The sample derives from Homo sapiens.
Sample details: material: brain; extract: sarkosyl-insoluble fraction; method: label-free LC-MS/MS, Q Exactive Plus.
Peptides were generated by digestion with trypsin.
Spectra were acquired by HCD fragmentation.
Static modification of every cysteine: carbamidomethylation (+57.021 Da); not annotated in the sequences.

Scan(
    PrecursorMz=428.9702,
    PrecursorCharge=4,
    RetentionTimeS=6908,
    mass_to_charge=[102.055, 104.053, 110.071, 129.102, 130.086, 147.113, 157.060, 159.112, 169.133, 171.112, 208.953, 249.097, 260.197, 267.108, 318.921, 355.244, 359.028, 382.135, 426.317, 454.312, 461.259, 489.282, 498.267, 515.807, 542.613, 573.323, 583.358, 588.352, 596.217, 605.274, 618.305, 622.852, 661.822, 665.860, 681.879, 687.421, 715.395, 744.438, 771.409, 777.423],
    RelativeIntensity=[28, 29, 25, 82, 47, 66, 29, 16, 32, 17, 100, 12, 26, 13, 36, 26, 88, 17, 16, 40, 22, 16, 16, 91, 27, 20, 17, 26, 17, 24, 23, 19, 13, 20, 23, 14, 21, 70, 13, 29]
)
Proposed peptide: SDEHVDVRVDGLMLK
Assignment confidence: firm, 99%
Alternative assignments: none
Mods: none | Chemical formula: C72H121N21O25S | Calculated monoisotopic mass: 1711.8563 Da | Precursor mass error: -2.7 ppm | Intensity explained: 44% | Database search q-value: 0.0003 | Source protein: Bridge-like lipid transfer protein family member 3B (BLTP3B, A0JNW5) | Location: 567-581 | Protein's organism: Homo sapiens | Neutral mass: 1711.852 Da | Residues the ladder does not order: D2-E3, V7-G11
Peak annotations: imm E (102.055), imm M (104.053), imm H (110.071), y1-H2O (129.102), y1-NH3 (130.086), y1 (147.113), y2 (260.197), int VRV (355.244), int DEH (382.135), y12 3+ (461.259), y9 2+ (515.807), y14 3+ (542.613), y10 2+ (573.323), b11 2+ (605.274), y11 2+ (622.852), b12 2+ (661.822)
Likely also present: IGVVGWVK (2+, m/z 429.26): b2 (171.112), y4 (489.282), y5 (588.352), y6 (687.421), y7 (744.438)